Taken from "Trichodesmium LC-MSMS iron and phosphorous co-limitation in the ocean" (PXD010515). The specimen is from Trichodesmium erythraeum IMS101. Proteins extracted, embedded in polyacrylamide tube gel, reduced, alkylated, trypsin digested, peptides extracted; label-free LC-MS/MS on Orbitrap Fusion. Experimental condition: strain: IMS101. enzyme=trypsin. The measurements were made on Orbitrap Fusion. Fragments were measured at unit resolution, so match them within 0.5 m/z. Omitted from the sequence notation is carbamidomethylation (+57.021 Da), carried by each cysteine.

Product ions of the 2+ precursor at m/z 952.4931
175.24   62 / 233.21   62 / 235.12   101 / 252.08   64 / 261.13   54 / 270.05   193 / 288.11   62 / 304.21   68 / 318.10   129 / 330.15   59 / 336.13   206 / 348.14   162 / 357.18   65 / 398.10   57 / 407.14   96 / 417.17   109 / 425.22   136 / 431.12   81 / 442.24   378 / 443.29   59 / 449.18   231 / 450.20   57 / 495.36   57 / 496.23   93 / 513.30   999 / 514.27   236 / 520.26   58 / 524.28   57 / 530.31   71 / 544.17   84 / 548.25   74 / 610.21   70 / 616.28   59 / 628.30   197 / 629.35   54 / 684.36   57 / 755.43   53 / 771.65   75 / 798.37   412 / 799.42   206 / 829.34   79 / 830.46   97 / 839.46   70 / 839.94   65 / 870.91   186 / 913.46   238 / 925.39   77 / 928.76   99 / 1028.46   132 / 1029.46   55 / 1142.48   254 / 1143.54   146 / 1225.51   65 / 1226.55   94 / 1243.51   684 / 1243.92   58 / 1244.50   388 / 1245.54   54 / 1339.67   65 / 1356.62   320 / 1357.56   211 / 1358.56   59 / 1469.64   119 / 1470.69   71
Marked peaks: 175.24 -> y1+; 270.05 -> b3-H2O+; 407.14 -> a4+; 417.17 -> b4-H2O+; 425.22 -> y4-NH3+; 442.24 -> y4+; 443.29 -> y4+ iso1; 495.36 -> y5-H2O+; 496.23 -> y5-NH3+; 513.30 -> y5+; 514.27 -> y5+ iso1; 520.26 -> a5+; 530.31 -> b5-H2O+; 548.25 -> b5+; 610.21 -> y6-H2O+; 628.30 -> y6+; 629.35 -> y6+ iso1; 798.37 -> y8+; 799.42 -> y8+ iso1; 913.46 -> y9+; 1028.46 -> y10+; 1029.46 -> y10+ iso1; 1142.48 -> y11+; 1143.54 -> y11+ iso1; 1225.51 -> y12-H2O+; 1226.55 -> y12-NH3+; 1243.51 -> y12+; 1339.67 -> y13-NH3+; 1356.62 -> y13+; 1357.56 -> y13+ iso1; 1469.64 -> y14+; 1470.69 -> y14+ iso1
What it could be:
#1 VTSFLITNDDGIDAPGIR	fairly confident
Modified residues: none
Chemical formula: C83H134N22O29
Bond coverage: 11 of 17
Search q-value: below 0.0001
Species: Trichodesmium erythraeum
Observed mass: 1902.972 Da
Order not fixed by the main ion series: V1-F4, G11-I12, P15-I17